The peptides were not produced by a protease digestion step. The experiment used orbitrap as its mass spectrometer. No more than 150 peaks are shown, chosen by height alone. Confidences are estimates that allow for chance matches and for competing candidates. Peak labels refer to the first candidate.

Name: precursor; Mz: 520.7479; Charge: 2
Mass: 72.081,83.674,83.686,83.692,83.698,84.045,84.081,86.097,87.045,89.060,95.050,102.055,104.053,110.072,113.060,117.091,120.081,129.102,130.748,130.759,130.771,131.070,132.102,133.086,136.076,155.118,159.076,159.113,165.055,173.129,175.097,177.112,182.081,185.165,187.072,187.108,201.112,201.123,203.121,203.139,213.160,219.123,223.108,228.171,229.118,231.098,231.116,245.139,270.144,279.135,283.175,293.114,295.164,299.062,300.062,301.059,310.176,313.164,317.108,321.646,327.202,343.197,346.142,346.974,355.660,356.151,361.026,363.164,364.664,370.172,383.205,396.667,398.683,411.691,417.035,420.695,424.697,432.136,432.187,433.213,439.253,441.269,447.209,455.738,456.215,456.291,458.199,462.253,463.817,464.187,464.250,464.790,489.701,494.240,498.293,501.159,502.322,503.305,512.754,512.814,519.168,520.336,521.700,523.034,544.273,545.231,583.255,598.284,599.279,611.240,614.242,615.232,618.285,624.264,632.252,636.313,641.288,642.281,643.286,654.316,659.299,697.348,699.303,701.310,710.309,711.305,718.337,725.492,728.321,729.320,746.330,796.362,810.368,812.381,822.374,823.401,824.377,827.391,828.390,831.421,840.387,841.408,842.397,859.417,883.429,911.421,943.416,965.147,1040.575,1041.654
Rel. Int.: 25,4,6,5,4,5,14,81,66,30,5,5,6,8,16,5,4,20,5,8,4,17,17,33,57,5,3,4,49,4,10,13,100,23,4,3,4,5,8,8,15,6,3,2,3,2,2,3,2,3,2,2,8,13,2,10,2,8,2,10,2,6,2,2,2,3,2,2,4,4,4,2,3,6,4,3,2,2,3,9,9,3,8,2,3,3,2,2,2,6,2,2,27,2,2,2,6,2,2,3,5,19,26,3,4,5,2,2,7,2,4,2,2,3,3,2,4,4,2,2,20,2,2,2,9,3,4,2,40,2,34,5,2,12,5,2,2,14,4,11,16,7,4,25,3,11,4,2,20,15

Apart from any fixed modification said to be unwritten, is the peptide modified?
No reportable modification.

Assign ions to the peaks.
182.081: y1, 295.164: y2, 228.171: b2, 343.197: b3, 544.273: b5, 659.299: b6, 746.330: b7, 859.417: b8, 641.288: b6-H2O, 728.321: b7-H2O, 364.664: b7-H2O(2+), 841.408: b8-H2O, 718.337: a7, 831.421: a8, 317.108: internal DSN, 432.136: internal DSND, 72.081: immonium V, 84.081: immonium K-NH3, 86.097: immonium L/I, 136.076: immonium Y, 729.320: b7-H2O isotope

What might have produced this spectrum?
KVDSNDSLY
Confidence in the match: secure

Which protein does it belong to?
VPS35 endosomal protein-sorting factor-like (VPS35L, Q7Z3J2), residues 842 to 850.